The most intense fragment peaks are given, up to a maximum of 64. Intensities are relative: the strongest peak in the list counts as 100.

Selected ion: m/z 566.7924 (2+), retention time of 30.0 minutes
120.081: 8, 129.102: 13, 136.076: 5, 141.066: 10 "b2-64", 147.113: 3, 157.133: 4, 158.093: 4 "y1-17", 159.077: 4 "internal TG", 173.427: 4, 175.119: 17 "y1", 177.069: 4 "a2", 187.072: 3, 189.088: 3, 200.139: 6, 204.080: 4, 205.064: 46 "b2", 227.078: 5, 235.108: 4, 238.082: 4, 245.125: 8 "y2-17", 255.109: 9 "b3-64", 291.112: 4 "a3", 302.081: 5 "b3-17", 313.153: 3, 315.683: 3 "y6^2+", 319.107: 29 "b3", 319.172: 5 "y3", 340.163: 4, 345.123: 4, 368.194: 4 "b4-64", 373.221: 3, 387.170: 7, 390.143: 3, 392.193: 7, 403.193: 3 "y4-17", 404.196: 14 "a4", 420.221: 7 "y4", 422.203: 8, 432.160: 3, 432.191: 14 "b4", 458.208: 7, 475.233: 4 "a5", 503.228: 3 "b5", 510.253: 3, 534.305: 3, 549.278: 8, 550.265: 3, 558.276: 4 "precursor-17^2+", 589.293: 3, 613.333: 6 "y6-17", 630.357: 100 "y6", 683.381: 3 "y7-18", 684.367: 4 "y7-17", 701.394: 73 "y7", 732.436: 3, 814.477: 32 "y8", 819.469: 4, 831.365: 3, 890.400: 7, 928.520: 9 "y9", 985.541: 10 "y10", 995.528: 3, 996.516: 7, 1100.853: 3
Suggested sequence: M[Oxidation]GNIAPLTGSR
Estimated confidence: high
Modified residues: oxidation on M1
Monoisotopic mass: 1131.5706 Da
Precursor error: -0.3 ppm
Explained intensity: 73%
Cleavages seen: 8 of 10
Precursor neutral mass: 1131.570 Da

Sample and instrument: Cleaved with trypsin. Acquired on Orbitrap Fusion with HCD.